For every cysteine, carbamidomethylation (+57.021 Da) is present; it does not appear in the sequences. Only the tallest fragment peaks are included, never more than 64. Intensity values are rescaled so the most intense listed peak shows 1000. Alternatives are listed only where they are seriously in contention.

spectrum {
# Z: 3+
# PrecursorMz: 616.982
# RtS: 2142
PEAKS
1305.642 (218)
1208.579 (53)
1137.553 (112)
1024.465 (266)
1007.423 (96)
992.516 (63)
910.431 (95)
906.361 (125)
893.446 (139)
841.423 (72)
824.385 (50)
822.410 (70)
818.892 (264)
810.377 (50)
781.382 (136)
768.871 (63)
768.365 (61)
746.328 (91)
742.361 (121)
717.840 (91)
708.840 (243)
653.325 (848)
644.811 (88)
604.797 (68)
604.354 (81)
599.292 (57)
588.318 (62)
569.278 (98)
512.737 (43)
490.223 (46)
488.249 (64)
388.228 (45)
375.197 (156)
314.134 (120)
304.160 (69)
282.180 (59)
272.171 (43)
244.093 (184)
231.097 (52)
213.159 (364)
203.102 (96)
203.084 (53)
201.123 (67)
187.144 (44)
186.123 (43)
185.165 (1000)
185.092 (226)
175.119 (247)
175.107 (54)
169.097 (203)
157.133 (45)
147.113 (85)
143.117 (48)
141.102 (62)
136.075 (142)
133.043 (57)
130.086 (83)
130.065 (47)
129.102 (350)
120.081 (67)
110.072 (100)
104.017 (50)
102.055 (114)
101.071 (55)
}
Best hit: LVTTEPAINEKYDAER
Confidence in the match: high, 99%
Other contenders: none found
Mods: none
Source protein: Kinesin-like protein KIF9 (KIF9, Q9HAQ2)
Protein's organism: Homo sapiens
Neutral mass: 1847.924 Da
Assigned peaks:
102.055	imm E
136.075	imm Y
141.102	internal PA-CO
169.097	internal PA
175.107	internal TT-CO
175.119	y1
185.092	internal TT-H2O
185.165	a2
201.123	internal VT
203.102	internal TT
213.159	b2
231.097	internal TE
244.093	internal NE
282.180	internal PAI
304.160	y2
375.197	y3
490.223	y4
512.737	y8^2
569.278	y9^2
604.797	y10^2
644.811	y11-NH3^2
653.325	y11^2
708.840	y12-H2O^2
717.840	y12^2
768.365	y13^2
768.871	y13^2 isotope
781.382	y6
810.377	y14-NH3^2
818.892	y14^2
910.431	y7
1024.465	y8
1137.553	y9
1208.579	y10
1305.642	y11

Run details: Sample origin: Homo sapiens. Experimental condition: material: ejaculated spermatozoa. The peptides result from digestion with trypsin. Precursor fragmentation: HCD.